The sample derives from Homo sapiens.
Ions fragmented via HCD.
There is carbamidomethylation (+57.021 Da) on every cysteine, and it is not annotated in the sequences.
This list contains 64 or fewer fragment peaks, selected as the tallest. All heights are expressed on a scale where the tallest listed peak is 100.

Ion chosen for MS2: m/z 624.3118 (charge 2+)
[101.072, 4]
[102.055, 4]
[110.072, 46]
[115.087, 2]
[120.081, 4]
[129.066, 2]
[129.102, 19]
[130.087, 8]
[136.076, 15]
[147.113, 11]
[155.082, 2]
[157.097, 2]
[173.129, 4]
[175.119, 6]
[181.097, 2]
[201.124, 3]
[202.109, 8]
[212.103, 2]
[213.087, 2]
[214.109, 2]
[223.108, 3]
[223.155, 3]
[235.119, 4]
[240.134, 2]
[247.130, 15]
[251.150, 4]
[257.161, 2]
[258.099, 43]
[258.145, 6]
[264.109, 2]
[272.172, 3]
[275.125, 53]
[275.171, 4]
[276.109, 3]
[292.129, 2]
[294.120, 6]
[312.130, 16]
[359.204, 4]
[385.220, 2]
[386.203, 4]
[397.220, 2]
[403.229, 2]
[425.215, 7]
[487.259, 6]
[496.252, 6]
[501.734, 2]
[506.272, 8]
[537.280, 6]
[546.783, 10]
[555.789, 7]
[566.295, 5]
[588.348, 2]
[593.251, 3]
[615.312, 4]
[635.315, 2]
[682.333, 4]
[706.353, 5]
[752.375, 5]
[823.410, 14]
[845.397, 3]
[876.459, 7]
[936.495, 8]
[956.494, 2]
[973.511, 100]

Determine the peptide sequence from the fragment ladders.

Taking the precursor at m/z 624.3118 with its charge of 2+, we get a neutral mass of 1246.609 Da.

Stepping through the y ions from the C-terminus, beginning from water plus a proton (19.018):
y1 175.119: +156.101 = R
y3 359.204: +184.085 = a gap consistent with P + S
y4 506.272: +147.068 = F
y5 635.315: +129.043 = E
y6 706.353: +71.038 = A
y8 876.459: +170.106 = a gap consistent with A + V, or G + L/I
y9 973.511: +97.052 = P
MH+ exceeds the last y ion by 274.11, corresponding to tentatively H + H

The steps fix [274.11]P[170.106]AEF[184.085]R, where a mass stands for residues that they leave open.

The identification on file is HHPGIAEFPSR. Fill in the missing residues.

274.11: HH, 274.118 by calculation
170.106: GI, 170.106 by calculation
184.085: PS, 184.085 by calculation
Whole peptide: calculated 1246.621 Da, measured 1246.609.

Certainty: 90%
Fragment assignments:
mz,ion
102.055,immonium E
110.072,immonium H
120.081,immonium F
155.082,internal-PG
175.119,y1
235.119,internal-HP
247.130,a2
275.125,b2
359.204,y3
487.259,y9++
506.272,y4
546.783,y10-H2O++
555.789,y10++
615.312,precursor-H2O++
635.315,y5
706.353,y6
876.459,y8
973.511,y9